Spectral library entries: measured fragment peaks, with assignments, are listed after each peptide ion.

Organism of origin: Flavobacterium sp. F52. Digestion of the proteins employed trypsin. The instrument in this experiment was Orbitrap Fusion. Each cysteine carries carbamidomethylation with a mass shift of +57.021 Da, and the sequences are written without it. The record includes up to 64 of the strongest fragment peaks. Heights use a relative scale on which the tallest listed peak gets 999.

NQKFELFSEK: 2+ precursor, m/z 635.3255
258.150	129	y2-H2O
276.159	134	y2
285.133	70	?
313.130	95	?
328.152	74	?
363.189	302	y3
371.199	128	b3
437.217	81	?
470.235	81	?
483.231	221	?
486.232	104	?
510.251	253	y4
511.232	69	?
514.278	108	y8^2
514.774	138	?
515.275	142	?
518.270	128	b4
518.297	70	internal-KFEL
520.274	84	?
545.216	85	?
554.179	86	?
560.780	141	?
562.312	80	?
569.795	230	y9-NH3^2
571.296	136	?
571.792	220	?
572.292	234	?
578.299	156	y9^2
583.293	133	?
583.794	157	?
585.794	77	?
587.301	75	?
603.339	132	?
612.819	105	?
617.808	245	?
618.305	387	?
619.322	166	?
623.337	333	y5
626.311	128	precursor-H2O^2
626.810	934	precursor-NH3^2
627.320	999	?
637.287	327	?
647.316	85	b5
681.293	85	?
684.364	80	?
690.372	188	?
727.389	89	?
734.359	86	y6-H2O
752.381	381	y6
771.321	123	?
789.445	86	?
858.488	68	?
860.392	74	?
860.480	222	?
861.507	73	?
863.447	68	?
881.449	77	y7-H2O
896.462	75	?
899.446	550	y7
944.470	89	?
956.447	126	?
974.455	198	?
1027.541	425	y8
1142.573	108	?
ID confidence: very strong, 99%

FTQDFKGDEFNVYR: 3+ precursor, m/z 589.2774
221.130	70	a2
249.120	53	b2
327.128	58	internal-TQD-H2O
338.181	166	y2
345.139	72	internal-TQD
388.172	85	?
437.247	107	y3
447.266	57	?
492.208	105	b4
500.566	170	?
506.576	99	?
529.378	103	?
534.575	87	?
539.246	56	?
540.263	82	?
540.918	51	?
551.291	333	y4
553.292	72	?
555.765	51	y9-NH3^2
556.265	55	y9-NH3^2+i
562.270	68	?
564.273	94	y9^2
564.779	176	?
574.307	53	?
574.954	67	?
577.928	91	?
578.252	58	?
583.275	71	precursor-H2O^3
583.603	169	precursor-NH3^3
590.960	178	?
629.298	54	y10-NH3^2
637.812	273	y10^2
638.311	469	?
658.426	128	?
674.276	65	?
675.281	70	?
685.362	67	?
686.818	106	y11-NH3^2
692.287	71	?
693.005	83	?
693.339	140	?
695.325	517	y11^2
698.359	257	y5
720.332	81	?
741.845	95	?
750.347	460	b6-NH3
750.845	742	y12-NH3^2
759.352	877	y12^2
759.853	999	y12^2+i
770.344	60	?
783.348	119	?
791.864	58	?
792.367	64	?
792.851	65	?
800.864	105	y13-H2O^2
801.360	129	y13-NH3^2
809.877	897	y13^2
814.864	88	?
815.869	110	?
821.398	54	?
827.399	140	y6
850.375	166	?
958.471	64	?
999.454	606	y8
ID confidence: very strong, 99%

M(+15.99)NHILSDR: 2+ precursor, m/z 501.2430
223.157	94	?
252.109	63	?
262.087	59	b2
263.100	54	?
273.098	72	?
318.120	67	?
327.207	76	?
335.143	101	b3-CH4SO
345.212	197	?
370.705	225	y6^2
377.178	147	y3
399.145	116	b3
408.744	122	?
410.703	95	?
428.231	101	?
432.725	73	?
433.214	62	?
434.209	80	?
435.221	70	?
445.221	61	?
446.714	157	?
451.722	115	?
452.228	138	?
457.253	66	?
460.730	277	?
466.258	94	?
467.207	71	?
469.242	314	precursor-CH4SO^2
473.303	64	?
483.724	69	?
484.236	63	a4
484.243	70	?
490.259	922	y4
492.234	212	precursor-H2O^2
492.260	109	?
492.735	319	precursor-NH3^2
493.767	59	?
494.215	73	b4-H2O
512.227	130	b4
531.174	68	?
566.282	75	?
574.353	238	?
581.261	75	?
603.342	999	y5
615.285	59	?
630.840	64	?
631.333	74	?
654.296	55	?
685.384	204	?
703.395	414	?
712.308	68	?
730.320	69	?
735.290	85	?
740.403	426	y6
761.344	183	?
792.424	117	?
792.430	89	?
801.356	194	?
816.483	103	?
840.371	54	?
840.383	57	?
846.344	54	?
854.434	62	y7
855.449	98	?
ID confidence: very strong, 99%